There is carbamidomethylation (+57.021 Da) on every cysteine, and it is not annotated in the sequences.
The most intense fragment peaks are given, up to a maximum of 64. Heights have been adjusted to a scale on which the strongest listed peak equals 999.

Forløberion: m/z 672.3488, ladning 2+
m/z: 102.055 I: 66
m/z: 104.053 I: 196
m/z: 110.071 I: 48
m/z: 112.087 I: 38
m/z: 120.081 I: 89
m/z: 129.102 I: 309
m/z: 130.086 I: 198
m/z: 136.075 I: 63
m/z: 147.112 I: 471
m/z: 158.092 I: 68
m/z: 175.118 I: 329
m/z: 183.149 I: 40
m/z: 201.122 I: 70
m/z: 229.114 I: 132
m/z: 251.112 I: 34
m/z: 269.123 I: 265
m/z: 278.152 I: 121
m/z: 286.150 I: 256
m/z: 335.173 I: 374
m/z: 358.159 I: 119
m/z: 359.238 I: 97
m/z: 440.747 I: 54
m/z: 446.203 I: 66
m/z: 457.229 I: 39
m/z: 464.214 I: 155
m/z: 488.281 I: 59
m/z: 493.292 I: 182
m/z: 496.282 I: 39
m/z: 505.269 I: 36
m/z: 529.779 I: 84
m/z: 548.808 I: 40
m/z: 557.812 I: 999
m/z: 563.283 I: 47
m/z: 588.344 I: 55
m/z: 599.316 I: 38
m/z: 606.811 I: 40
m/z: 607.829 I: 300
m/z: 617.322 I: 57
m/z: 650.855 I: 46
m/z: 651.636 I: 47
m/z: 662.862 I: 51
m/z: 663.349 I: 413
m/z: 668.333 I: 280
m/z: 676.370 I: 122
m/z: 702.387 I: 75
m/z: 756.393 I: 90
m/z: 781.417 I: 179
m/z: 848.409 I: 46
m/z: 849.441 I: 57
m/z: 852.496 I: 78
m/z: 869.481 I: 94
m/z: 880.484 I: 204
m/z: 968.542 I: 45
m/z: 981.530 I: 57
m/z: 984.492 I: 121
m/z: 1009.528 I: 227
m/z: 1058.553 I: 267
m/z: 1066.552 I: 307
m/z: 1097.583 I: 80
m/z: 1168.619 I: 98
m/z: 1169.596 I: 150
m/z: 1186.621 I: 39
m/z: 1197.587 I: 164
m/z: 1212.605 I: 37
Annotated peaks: 102.055 [a1+]; 104.053 [immonium M]; 112.087 [immonium R-NH3]; 129.102 [y1-H2O+]; 130.086 [y1-NH3+]; 147.112 [y1+]; 269.123 [b2-NH3+]; 278.152 [y2+]; 286.150 [b2+]; 335.173 [y3+]; 440.747 [b8++]; 446.203 [y4-H2O+]; 464.214 [y4+]; 496.282 [b4+]; 505.269 [b9++]; 529.779 [y10++]; 563.283 [y5+]; 599.316 [y11-NH3++]; 607.829 [y11++]; 663.349 [precursor-H2O++]; 668.333 [b6+]; 676.370 [y6+]; 781.417 [b7+]; 848.409 [y8+]; 852.496 [a8+]; 880.484 [b8+]; 981.530 [a9+]; 1009.528 [b9+]; 1058.553 [y10+]; 1066.552 [b10+]; 1169.596 [a11+]; 1197.587 [b11+]
ID: ERPIGDLVEGMK (0.90)
Molecular formula: C57H98N16O19S
Theoretical neutral mass: 1342.6915 Da
Precursor error: -6.3 ppm
Explained intensity: 62%
Bonds covered: 9 of 11
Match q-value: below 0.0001
Protein: 3-phosphoshikimate 1-carboxyvinyltransferase (AXG93_93s1370, A0A176WSA0)
Residues: 214-225
Protein's organism: Marchantia polymorpha
Measured neutral mass: 1342.683 Da
Probable second peptide in the scan: LDEVLREELAR [z=2] - 175.118 [y1+]; 358.159 [b3+]; 359.238 [y3+]; 457.229 [b4+]; 488.281 [y4+]; 617.322 [y5+]; 984.492 [b8+]; 1097.583 [b9+]; 1168.619 [b10+]

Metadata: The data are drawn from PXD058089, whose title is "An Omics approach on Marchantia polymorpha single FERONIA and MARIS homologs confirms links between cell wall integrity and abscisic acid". The sample analysed here came from Marchantia polymorpha. Experimental condition: run type: fraction series; material: thallus with rhizoids; pooled conditions: Tak-1, Tak-2, Mpfer-1, Mpmri-1; extract: strong cation exchange fractionation; fraction: SCX fraction 8. Proteins were cut into peptides with trypsin. Setup: Q Exactive Plus, HCD.